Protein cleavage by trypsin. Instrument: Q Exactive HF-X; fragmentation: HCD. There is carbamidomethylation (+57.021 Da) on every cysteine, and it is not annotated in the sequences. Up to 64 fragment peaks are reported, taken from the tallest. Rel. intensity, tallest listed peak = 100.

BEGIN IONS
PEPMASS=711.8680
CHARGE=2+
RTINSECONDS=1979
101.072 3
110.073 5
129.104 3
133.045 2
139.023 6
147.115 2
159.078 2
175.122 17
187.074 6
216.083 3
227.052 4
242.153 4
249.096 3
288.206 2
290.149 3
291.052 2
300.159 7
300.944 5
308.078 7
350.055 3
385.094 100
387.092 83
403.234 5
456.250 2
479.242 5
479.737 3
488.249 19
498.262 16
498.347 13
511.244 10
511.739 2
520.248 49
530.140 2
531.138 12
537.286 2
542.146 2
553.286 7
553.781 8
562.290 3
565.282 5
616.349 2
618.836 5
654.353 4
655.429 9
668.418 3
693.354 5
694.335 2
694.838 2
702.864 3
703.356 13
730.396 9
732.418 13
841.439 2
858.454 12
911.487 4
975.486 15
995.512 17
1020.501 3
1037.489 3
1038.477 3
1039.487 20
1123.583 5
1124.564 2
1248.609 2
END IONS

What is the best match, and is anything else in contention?
DALQHQNNVLDR 0.99

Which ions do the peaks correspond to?
101.072 [imm(Q)], 110.073 [imm(H)], 159.078 [a2+], 175.122 [y1+], 187.074 [b2+], 290.149 [y2+], 300.159 [b3+], 403.234 [y3+], 498.262 [y8++], 537.286 [a5+], 553.286 [y9-H2O++], 553.781 [y9-NH3++], 562.290 [y9++], 565.282 [b5+], 616.349 [y5+], 618.836 [y10++], 654.353 [y11++], 702.864 [parent-H2O++], 703.356 [parent-NH3++], 730.396 [y6+], 858.454 [y7+], 995.512 [y8+], 1020.501 [b9+], 1123.583 [y9+], 1248.609 [b11+]